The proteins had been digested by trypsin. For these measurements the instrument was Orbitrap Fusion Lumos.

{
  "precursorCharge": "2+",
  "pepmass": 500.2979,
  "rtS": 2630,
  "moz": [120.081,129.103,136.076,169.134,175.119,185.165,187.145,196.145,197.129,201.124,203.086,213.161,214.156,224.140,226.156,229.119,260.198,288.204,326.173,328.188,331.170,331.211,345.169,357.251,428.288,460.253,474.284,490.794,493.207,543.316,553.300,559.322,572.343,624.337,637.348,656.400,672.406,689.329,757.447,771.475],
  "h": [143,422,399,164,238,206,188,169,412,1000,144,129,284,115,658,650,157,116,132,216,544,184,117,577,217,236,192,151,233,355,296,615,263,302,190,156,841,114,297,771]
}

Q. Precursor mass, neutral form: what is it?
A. Taking the proton mass 1.00728 off the m/z and then multiplying by 2 gives 998.581 Da.

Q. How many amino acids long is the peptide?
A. Residues: 9.

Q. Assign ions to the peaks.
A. 175.119 -> y1 +R | 331.211 -> y3 +GV | 460.253 -> y4 +E | 559.322 -> y5 +V | 672.406 -> y6 +L | 771.475 -> y7 +V | 229.119 -> b2 +N(deam)I | 328.188 -> b3 +V | 201.124 -> a2

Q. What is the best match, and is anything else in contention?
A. N(deam)IVLVEGVR
Match confidence: 0.95

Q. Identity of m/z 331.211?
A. m/z: 331.211 | Ion: y3 | Description: the last 3 residues (GVR), charge 1+

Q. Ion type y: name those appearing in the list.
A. y1, y3, y4, y5, y6 and y7.

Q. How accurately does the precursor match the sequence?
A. Calculated m/z: 500.2953; error: +5.2 ppm.